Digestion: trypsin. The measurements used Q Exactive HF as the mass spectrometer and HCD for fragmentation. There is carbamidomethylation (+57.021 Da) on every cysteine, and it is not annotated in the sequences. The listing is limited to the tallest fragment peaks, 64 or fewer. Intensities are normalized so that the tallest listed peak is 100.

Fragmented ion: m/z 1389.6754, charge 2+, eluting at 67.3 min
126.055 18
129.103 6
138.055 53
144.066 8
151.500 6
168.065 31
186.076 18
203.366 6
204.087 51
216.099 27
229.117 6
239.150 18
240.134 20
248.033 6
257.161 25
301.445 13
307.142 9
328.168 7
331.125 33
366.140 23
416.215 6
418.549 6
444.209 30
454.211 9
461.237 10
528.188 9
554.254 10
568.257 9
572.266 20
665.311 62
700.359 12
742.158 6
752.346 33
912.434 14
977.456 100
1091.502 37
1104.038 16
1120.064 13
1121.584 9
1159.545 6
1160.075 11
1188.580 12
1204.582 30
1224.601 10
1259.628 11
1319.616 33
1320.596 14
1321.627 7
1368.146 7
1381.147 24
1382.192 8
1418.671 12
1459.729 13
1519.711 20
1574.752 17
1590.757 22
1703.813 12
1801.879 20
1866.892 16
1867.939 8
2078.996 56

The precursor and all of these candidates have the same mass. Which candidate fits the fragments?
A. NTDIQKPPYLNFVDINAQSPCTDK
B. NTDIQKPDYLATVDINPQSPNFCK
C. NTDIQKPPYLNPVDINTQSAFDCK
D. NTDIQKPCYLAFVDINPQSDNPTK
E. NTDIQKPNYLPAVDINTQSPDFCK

B. b and y ions matched: 8 for A, 28 for B, 9 for C, 8 for D and 10 for E.

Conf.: almost certain
Annotation:
  129.103 y1-H2O
  216.099 b2
  229.117 internal DI
  257.161 internal QK
  307.142 y2
  331.125 b3
  416.215 a4
  444.209 b4
  454.211 y3
  554.254 b5-H2O
  568.257 y4
  572.266 b5
  665.311 y5
  700.359 b6
  752.346 y6
  912.434 b8
  977.456 y8
  1091.502 y9
  1104.038 y19++
  1159.545 y20-NH3++
  1188.580 b10
  1204.582 y10
  1224.601 y21++
  1259.628 b11
  1319.616 y11
  1381.147 precursor-NH3++
  1418.671 y12
  1459.729 b13
  1519.711 y13
  1574.752 b14
  1590.757 y14
  1703.813 y15
  1801.879 b16
  1866.892 y16
  2078.996 y18